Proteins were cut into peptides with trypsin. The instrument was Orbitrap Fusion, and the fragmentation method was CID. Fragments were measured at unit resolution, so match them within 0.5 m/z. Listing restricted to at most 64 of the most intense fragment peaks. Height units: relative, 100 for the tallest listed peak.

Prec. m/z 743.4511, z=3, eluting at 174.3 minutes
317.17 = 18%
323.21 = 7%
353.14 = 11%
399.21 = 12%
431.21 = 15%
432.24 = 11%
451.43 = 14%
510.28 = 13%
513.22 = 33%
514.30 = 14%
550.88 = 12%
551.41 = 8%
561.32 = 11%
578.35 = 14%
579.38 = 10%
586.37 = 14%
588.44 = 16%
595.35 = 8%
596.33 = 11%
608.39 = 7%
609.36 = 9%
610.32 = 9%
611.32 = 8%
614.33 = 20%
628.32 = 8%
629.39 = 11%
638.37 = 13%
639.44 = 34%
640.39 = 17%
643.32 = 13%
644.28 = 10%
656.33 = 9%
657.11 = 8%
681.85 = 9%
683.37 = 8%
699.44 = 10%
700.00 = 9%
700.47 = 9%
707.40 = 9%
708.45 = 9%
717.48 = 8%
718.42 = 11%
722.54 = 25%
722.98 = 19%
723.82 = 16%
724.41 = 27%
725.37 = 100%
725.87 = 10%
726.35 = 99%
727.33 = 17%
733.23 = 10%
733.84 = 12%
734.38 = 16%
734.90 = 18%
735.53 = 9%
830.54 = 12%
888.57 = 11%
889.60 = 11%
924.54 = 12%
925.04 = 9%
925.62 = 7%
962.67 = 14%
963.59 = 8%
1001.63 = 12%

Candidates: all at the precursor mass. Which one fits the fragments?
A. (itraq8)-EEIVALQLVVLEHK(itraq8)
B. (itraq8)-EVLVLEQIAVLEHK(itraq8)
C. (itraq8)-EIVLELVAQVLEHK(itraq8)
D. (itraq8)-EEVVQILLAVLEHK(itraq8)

C: (itraq8)-EIVLELVAQVLEHK(itraq8).

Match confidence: 0.99
Peak identities:
- 451.43: y1
- 550.88: b7(2+)
- 586.37: b8(2+)
- 588.44: y2
- 614.33: y8(2+)
- 628.32: b3-18
- 700.00: b10(2+)
- 717.48: y3
- 830.54: y4
- 888.57: b5
- 1001.63: b6